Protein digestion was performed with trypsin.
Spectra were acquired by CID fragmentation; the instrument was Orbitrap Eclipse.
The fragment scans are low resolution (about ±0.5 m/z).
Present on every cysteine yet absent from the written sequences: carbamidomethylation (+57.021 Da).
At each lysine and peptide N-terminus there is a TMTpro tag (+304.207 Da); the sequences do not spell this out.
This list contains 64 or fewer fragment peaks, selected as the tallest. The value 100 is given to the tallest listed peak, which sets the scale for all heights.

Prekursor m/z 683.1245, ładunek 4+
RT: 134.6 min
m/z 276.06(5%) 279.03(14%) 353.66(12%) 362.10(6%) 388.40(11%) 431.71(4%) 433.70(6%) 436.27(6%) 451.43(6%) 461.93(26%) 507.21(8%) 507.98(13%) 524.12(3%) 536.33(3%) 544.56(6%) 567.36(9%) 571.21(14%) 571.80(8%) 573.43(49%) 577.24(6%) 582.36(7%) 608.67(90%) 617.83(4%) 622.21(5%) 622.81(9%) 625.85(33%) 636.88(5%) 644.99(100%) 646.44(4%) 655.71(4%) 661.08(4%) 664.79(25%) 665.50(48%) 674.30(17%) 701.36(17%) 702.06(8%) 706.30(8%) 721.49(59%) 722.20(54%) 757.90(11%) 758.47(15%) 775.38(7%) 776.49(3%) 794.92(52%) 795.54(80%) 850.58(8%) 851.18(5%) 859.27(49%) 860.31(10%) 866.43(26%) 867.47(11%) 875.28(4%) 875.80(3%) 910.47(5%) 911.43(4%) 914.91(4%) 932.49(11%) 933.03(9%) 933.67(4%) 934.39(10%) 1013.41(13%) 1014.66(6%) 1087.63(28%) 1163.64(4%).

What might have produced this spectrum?
1) GSQECFQFILPALPHAIDLLR: 99%

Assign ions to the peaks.
y8 = 934.39, y11(2+) = 608.67, y12(2+) = 664.79, y13(2+) = 721.49, y14(2+) = 794.92, y15(2+) = 859.27, y15(3+) = 573.43, y16(2+) = 932.49, y16(3+) = 622.21, b1 = 362.10, b3 = 577.24, b4 = 706.30, b4(2+) = 353.66, b5 = 866.43, b6 = 1013.41, b6(2+) = 507.21, b8(2+) = 644.99, b10(2+) = 757.90, b5+i = 867.47